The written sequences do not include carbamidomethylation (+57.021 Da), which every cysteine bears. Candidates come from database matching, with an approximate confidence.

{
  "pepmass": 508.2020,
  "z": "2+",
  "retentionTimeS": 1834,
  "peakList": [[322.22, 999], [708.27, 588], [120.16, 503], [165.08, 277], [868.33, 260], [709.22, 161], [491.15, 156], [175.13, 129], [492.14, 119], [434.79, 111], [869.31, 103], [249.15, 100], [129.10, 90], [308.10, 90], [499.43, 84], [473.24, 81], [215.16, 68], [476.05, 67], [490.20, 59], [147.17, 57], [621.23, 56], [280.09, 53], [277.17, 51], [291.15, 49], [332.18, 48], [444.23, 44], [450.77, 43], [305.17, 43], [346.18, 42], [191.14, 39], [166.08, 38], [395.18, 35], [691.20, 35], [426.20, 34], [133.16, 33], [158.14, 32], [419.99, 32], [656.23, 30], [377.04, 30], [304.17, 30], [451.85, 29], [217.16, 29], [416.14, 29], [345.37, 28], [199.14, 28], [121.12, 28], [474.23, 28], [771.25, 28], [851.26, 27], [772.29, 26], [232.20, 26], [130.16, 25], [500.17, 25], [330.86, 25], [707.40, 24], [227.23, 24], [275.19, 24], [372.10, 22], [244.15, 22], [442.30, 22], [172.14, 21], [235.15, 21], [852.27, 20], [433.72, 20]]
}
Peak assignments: 147.17 [y1 +K]; 275.19 [y2 +Q]; 332.18 [y3 +G]; 621.23 [y5 +EC]; 708.27 [y6 +S]; 868.33 [y7 +C]; 434.79 [y7++]; 308.10 [b2 +FC]; 395.18 [b3 +S]; 869.31 [b7]; 129.10 [y1-H2O]; 377.04 [b3-H2O]; 280.09 [a2]; 656.23 [a5]; 499.43 [precursor-H2O++]; 709.22 [y6 isotope]
Sequences that fit:
  FCSECGQK, 99%
Chemical formula: C40H62N12O15S2 | Monoisotopic mass: 1014.3899 Da | Mass error: -0.4 ppm | Share of listed intensity explained: 33% | From protein: E3 ubiquitin-protein ligase RNF213 (Rnf213, E9Q555) | Protein positions: 17-24 | Protein's organism: Mus musculus

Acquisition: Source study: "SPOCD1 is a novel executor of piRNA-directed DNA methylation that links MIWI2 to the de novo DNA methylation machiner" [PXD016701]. Source organism: Mus musculus. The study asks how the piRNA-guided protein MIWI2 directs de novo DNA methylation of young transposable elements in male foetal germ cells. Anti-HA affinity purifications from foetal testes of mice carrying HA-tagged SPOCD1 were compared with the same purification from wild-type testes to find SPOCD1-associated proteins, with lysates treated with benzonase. Experimental condition: material: foetal testis; time: embryonic day 16.5; genotype: wild type; treatment: benzonase; extract: anti-HA immunoprecipitation. The proteins underwent trypsin digestion. Fragmentation: HCD; instrument: Orbitrap Fusion Lumos. Low-resolution MS/MS; allow 0.5 m/z on fragment masses.